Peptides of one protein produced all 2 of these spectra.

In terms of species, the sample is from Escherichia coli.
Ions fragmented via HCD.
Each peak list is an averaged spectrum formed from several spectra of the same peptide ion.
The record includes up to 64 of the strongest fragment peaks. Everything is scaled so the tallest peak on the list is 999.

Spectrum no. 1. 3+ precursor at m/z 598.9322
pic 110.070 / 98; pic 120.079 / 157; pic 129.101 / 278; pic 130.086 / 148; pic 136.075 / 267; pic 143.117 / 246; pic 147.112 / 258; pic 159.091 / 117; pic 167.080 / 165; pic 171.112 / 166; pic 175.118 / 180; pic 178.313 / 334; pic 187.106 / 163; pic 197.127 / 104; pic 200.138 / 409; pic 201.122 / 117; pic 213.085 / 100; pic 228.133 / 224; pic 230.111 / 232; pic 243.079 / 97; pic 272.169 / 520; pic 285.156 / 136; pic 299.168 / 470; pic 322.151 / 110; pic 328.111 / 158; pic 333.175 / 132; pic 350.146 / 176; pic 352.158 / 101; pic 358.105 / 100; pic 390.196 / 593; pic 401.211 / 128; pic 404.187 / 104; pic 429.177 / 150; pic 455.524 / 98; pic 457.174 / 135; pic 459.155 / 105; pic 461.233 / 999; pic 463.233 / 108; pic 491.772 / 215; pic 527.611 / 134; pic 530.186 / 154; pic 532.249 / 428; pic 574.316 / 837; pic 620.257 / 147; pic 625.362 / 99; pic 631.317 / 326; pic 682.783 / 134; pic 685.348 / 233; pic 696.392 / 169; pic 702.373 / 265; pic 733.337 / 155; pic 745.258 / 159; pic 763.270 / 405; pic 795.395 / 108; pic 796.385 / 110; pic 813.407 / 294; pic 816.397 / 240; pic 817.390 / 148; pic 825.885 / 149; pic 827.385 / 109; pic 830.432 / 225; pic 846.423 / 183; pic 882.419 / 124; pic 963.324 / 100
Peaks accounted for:
* 147.112 = y1
* 333.175 = y3
* 390.196 = y4
* 461.233 = y5
* 574.316 = y6
* 702.373 = y7
* 830.432 = y8
* 763.270 = b7
* 129.101 = y1-H2O
* 130.086 = y1-NH3
* 685.348 = y7-NH3
* 813.407 = y8-NH3
* 243.079 = b2-NH3
* 358.105 = b3-NH3
* 457.174 = b4-NH3
* 745.258 = b7-H2O
* 299.168 = int. IAGG
Suggested sequence: QMDVCADVCQQIAGGEK [99%]

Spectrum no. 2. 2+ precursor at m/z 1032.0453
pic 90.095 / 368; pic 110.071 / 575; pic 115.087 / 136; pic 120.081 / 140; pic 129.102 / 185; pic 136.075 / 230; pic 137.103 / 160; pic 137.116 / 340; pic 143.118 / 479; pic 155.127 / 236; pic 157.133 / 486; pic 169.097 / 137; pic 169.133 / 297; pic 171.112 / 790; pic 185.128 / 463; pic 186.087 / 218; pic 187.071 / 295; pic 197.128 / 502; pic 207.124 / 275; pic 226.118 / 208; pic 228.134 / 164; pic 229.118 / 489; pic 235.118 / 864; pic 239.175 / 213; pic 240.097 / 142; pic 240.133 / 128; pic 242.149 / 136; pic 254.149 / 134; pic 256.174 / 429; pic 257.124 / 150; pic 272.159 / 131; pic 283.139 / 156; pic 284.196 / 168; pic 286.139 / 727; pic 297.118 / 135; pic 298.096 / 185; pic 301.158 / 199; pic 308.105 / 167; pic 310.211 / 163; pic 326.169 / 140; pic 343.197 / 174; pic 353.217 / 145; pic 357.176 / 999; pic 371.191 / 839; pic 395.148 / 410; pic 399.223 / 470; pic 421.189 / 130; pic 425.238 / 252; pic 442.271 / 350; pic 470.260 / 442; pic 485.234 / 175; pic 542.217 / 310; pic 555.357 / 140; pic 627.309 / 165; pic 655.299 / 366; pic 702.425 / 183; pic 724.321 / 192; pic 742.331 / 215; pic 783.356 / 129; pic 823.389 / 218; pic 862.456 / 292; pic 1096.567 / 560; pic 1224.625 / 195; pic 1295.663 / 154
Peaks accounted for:
* 155.127 = y1
* 256.174 = y2
* 442.271 = y4
* 555.357 = y5
* 702.425 = y6
* 862.456 = y7
* 1096.567 = y9
* 1224.625 = y11
* 1295.663 = y12
* 171.112 = b2
* 284.196 = b3
* 399.223 = b4
* 470.260 = b5
* 137.116 = y1-H2O
* 143.118 = a2
* 226.118 = int. GAP
* 257.124 = int. NAA
* 371.191 = int. AIDA
* 395.148 = int. PHC(cam)
* 421.189 = int. C(cam)FL
* 542.217 = int. PHC(cam)F
* 655.299 = int. PHC(cam)FL
* 742.331 = int. PHC(cam)FLS
* 110.071 = Imm-H
* 120.081 = Imm-F
Suggested sequence: VAIDAINAAGAPHC(cam)FLSVTK(+8) [99%]

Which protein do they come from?
Phospho-2-dehydro-3-deoxyheptonate aldolase, Phe-sensitive (aroG, P0AB91).

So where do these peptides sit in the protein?
VAIDAINAAGAPHCFLSVTK (195-214), QMDVCADVCQQIAGGEK (278-294).

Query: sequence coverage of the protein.
11% of the protein: 37 of 350 residues.